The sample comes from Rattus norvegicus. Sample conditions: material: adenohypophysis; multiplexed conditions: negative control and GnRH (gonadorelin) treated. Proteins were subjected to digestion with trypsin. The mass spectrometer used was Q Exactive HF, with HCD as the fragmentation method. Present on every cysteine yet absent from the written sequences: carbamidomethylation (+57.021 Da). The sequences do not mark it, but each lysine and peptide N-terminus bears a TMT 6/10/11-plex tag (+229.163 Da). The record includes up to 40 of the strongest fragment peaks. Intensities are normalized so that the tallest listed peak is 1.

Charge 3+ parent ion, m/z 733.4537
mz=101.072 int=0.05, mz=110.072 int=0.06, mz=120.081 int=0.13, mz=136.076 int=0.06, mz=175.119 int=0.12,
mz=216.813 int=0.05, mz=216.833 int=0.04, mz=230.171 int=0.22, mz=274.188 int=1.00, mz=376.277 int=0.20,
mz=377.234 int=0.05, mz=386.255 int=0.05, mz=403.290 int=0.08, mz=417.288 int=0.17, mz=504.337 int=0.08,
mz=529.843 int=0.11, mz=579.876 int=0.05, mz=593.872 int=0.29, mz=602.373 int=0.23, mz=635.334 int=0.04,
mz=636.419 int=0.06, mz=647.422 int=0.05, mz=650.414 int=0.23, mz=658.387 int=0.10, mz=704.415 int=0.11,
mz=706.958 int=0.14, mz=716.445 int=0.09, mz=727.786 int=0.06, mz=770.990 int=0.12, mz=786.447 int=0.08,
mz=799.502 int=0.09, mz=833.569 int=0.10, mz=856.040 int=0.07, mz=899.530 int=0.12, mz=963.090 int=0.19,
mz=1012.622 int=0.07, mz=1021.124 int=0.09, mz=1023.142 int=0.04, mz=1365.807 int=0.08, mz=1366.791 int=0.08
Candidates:
- FKVPQQILQGLVDVR 0.99
Mods: only the fixed ones
Formula: C96[13C]8H174N24[15N]2O25
Calculated mass: 2197.3353 Da
Precursor mass error: +1.8 ppm
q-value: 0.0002
Measured neutral mass: 2197.339 Da
Order not fixed by the main ion series: K2-V3, P4-Q5, V12-D13
Explained peaks:
mz=101.072 int=0.05 (Imm-Q), mz=110.072 int=0.06 (unassigned), mz=120.081 int=0.13 (Imm-F), mz=136.076 int=0.06 (unassigned), mz=175.119 int=0.12 (y1),
mz=216.813 int=0.05 (unassigned), mz=216.833 int=0.04 (unassigned), mz=230.171 int=0.22 (tag ion), mz=274.188 int=1.00 (y2), mz=376.277 int=0.20 (unassigned),
mz=377.234 int=0.05 (b1), mz=386.255 int=0.05 (unassigned), mz=403.290 int=0.08 (unassigned), mz=417.288 int=0.17 (b3++), mz=504.337 int=0.08 (unassigned),
mz=529.843 int=0.11 (b5++), mz=579.876 int=0.05 (unassigned), mz=593.872 int=0.29 (b6++), mz=602.373 int=0.23 (unassigned), mz=635.334 int=0.04 (unassigned),
mz=636.419 int=0.06 (unassigned), mz=647.422 int=0.05 (unassigned), mz=650.414 int=0.23 (b7++), mz=658.387 int=0.10 (y6), mz=704.415 int=0.11 (unassigned),
mz=706.958 int=0.14 (b8++), mz=716.445 int=0.09 (unassigned), mz=727.786 int=0.06 (parent-NH3+++), mz=770.990 int=0.12 (b9++), mz=786.447 int=0.08 (y7),
mz=799.502 int=0.09 (b10++), mz=833.569 int=0.10 (b3), mz=856.040 int=0.07 (b11++), mz=899.530 int=0.12 (y8), mz=963.090 int=0.19 (b13++),
mz=1012.622 int=0.07 (y9), mz=1021.124 int=0.09 (unassigned), mz=1023.142 int=0.04 (unassigned), mz=1365.807 int=0.08 (unassigned), mz=1366.791 int=0.08 (unassigned)